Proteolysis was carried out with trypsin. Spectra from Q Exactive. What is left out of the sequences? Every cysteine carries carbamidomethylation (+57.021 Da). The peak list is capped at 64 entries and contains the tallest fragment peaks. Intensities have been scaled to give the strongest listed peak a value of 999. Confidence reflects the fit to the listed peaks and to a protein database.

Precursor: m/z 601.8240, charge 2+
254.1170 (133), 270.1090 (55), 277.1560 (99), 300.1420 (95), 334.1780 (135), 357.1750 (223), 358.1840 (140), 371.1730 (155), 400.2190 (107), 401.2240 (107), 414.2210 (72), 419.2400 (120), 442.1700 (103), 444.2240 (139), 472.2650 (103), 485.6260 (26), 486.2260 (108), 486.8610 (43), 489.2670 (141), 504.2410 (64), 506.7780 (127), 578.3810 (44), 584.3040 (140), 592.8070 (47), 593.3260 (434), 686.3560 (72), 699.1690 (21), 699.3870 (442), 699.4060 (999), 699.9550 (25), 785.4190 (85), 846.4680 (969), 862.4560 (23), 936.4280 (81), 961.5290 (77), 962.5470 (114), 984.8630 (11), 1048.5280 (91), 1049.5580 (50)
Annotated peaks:
489.2670 y5
699.4060 y7
846.4680 y8
357.1750 b4
504.2410 b5
785.4190 b8
400.2190 y4-H2O
486.2260 b5-H2O
334.1780 internal SVF
Ranking:
#1 GP(ox)SVFPLAPSSK 30%
Measured neutral mass: 1201.633 Da